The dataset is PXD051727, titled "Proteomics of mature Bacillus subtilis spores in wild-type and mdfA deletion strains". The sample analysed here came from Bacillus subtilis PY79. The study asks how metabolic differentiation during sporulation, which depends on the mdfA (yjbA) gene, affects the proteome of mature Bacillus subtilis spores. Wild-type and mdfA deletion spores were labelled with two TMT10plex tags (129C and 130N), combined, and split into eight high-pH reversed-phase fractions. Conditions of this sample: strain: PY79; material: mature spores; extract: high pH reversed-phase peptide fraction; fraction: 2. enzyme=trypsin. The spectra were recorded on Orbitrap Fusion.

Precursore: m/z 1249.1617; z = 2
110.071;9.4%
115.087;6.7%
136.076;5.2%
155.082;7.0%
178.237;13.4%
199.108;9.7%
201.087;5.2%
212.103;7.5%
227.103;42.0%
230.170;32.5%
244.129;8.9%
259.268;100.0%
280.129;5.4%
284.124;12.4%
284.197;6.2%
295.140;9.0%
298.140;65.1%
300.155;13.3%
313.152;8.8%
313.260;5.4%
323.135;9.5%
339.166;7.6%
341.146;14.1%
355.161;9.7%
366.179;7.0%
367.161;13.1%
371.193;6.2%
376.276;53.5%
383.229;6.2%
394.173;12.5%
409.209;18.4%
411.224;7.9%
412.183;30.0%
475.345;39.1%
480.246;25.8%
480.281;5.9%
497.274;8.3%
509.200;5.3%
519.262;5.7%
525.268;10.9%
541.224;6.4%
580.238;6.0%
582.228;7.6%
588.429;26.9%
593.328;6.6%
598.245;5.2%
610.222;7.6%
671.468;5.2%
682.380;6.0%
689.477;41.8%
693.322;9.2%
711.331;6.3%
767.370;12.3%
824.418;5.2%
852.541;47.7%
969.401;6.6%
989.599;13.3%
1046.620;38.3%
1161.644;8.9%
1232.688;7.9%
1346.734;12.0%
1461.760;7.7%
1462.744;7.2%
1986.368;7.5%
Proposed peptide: GGPEAIEGILVDNADGHYTIVK(tmt)
Confidence: near certain
Monoisotopic mass: 2496.3063 Da; Share of listed intensity explained: 68%; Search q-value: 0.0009
Explained peaks:
imm H	110.07
imm Y	136.08
GP internal	155.08
PE-CO internal	199.11
EA internal	201.09
b3	212.10
PE internal	227.10
cleaved tag	230.17
PEA-H2O internal	280.13
GPE internal	284.12
GIL internal	284.20
PEA internal	298.14
IEG internal	300.16
a4	313.15
b4-H2O	323.14
b4	341.15
GPEA internal	355.16
AIEG internal	371.19
y1	376.28
b5-H2O	394.17
PEAI internal	411.22
b5	412.18
y2	475.35
a6	497.27
b6	525.27
y3	588.43
y4-H2O	671.47
y4	689.48
b8-H2O	693.32
b8	711.33
b9	824.42
y5	852.54
y6	989.60
y7	1046.62
y8	1161.64
y9	1232.69
y10	1346.73
y11	1461.76